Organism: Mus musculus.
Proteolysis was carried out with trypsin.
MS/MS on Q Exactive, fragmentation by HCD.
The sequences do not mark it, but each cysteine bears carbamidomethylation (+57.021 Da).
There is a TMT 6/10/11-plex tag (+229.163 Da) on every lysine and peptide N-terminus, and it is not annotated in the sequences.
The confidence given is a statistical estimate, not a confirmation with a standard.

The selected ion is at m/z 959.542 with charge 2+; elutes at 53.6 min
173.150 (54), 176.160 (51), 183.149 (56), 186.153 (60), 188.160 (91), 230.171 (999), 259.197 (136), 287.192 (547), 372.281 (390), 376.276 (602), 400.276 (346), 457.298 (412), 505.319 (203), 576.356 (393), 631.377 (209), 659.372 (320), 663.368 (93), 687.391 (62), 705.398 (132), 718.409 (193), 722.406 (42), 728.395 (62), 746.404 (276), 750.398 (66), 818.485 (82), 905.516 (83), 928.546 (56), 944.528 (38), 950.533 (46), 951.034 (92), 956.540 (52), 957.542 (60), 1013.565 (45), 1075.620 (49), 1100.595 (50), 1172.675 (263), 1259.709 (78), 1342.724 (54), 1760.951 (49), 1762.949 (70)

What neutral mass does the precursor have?
Mass (neutral) 1917.069 Da, computed as (m/z − 1.00728) × 2.

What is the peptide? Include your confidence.
GIGW(ox)SPLGSLEAEK
Estimated probability: 90%
Also possible: none

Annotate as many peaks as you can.
cleaved tag (230.171), a(1) (259.197), b(1) (287.192), a(2) (372.281), y(1) (376.276), b(2) (400.276), b(3) (457.298), y(2) (505.319), y(3) (576.356), a(4) (631.377), b(4) (659.372), y(4)-H2O (687.391), y(4) (705.398), a(5) (718.409), b(5)-H2O (728.395), b(5) (746.404), y(5) (818.485), y(6) (905.516), a(7) (928.546), y(7)-H2O (944.528), precursor-H2O++ (950.533), precursor-NH3++ (951.034), b(7) (956.540), b(7) isotope (957.542), b(8) (1013.565), y(8) (1075.620), b(9) (1100.595), y(9) (1172.675), y(10) (1259.709), b(11) (1342.724)

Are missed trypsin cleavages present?
None present.

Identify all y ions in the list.
y1, y2, y3, y4, y5, y6, y8, y9 and y10.

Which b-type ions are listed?
b1, b2, b3, b4, b5, b7, b8, b9 and b11.

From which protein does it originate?
Nebulin (Neb, A0A571BF58), residues 2416 to 2429.